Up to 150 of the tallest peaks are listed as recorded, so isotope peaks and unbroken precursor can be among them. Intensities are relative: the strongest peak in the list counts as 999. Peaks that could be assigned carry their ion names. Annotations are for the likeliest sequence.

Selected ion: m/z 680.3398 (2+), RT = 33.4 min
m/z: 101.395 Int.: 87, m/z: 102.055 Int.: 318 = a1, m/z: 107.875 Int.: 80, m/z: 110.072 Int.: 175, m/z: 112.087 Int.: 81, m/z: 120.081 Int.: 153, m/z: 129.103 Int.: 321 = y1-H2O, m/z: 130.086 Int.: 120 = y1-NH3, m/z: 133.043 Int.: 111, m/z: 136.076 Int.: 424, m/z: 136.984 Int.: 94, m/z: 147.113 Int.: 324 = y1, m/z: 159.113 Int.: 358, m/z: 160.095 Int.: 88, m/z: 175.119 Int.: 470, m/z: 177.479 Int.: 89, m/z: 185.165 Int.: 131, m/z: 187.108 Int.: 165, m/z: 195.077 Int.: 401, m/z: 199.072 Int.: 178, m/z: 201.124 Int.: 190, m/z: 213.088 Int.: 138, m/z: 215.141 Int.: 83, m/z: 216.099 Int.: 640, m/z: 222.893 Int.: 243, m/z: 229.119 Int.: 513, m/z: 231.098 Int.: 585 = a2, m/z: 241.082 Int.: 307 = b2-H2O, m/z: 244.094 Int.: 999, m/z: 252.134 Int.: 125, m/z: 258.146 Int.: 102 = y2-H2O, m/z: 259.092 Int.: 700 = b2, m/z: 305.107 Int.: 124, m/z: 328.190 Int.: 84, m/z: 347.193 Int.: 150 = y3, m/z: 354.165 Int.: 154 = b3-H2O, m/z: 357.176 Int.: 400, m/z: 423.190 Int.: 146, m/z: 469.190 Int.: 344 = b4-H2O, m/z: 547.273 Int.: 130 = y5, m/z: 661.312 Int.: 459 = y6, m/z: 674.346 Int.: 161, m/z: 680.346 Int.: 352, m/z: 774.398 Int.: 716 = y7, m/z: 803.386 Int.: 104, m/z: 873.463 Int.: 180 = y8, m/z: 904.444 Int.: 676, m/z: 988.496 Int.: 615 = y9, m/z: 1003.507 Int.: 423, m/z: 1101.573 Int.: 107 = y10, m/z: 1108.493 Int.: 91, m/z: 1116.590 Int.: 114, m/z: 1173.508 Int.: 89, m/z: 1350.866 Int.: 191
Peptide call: EEIDVLNAEAEK
Match confidence: 99%
Modified residues: none
Chemical formula: C57H94N14O24
Precursor error: +6.3 ppm
Cleavages seen: 8 of 11
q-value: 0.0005
Source protein: Malate/L-lactate dehydrogenase (SMACR_03300, A0A8S9A4Q1)
Residues: 341-352
Taxon: Sordaria macrospora

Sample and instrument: Origin (species): Sordaria macrospora. The study compares the proteomes of wild-type Sordaria macrospora sexual spores (ascospores) and vegetative mycelium to understand spore stress resistance. Three biological replicates per stage were analysed by label-free quantitative LC-MS after gel fractionation of each sample. Sample details: genotype: wild type; medium: SWG medium. Proteolysis: trypsin. The spectra come from Q Exactive HF, and fragmentation was by HCD.